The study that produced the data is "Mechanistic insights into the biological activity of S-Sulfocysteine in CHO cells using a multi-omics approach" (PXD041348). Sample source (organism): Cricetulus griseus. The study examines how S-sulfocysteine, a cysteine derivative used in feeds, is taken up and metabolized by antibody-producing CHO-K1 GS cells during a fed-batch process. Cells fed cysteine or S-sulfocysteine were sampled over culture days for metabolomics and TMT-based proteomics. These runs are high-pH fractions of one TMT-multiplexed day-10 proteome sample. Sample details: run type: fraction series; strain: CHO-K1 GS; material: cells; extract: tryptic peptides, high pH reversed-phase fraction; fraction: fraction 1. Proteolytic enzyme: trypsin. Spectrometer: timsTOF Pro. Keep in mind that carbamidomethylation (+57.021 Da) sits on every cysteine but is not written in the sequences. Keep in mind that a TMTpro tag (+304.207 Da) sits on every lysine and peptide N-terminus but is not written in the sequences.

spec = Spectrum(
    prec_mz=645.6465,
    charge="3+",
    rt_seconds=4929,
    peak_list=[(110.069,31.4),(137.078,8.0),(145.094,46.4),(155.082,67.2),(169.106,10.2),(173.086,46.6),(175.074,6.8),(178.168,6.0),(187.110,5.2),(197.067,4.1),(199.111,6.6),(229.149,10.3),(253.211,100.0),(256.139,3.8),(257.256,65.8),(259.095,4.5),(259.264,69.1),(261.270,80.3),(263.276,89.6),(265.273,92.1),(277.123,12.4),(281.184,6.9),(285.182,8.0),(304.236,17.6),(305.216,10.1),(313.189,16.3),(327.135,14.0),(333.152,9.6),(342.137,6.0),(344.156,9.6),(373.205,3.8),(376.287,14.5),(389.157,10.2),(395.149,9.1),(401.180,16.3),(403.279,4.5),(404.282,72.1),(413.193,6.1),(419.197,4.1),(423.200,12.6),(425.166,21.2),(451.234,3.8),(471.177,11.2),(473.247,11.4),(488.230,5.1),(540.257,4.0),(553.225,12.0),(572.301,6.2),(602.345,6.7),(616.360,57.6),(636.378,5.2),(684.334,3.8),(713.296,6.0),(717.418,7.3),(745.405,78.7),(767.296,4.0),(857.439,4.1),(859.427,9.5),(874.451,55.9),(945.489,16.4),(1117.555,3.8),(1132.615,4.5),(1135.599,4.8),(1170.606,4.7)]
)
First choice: VPDEEAATATASSGPGGN (0.90)
Mods: only the fixed ones; Chemical formula: C73[13C]7H128N20[15N]2O33; Matched intensity: 27%; Precursor neutral mass: 1933.918 Da
Peaks accounted for: tag ion = 305.216 | y4-NH3 = 327.135 | y4 = 344.156 | a1 = 376.287 | y5 = 401.180 | b1 = 404.282 | y6-NH3 = 471.177 | b3 = 616.360 | b4 = 745.405 | b5 = 874.451 | b6 = 945.489 | b8 = 1117.555 | b9-H2O = 1170.606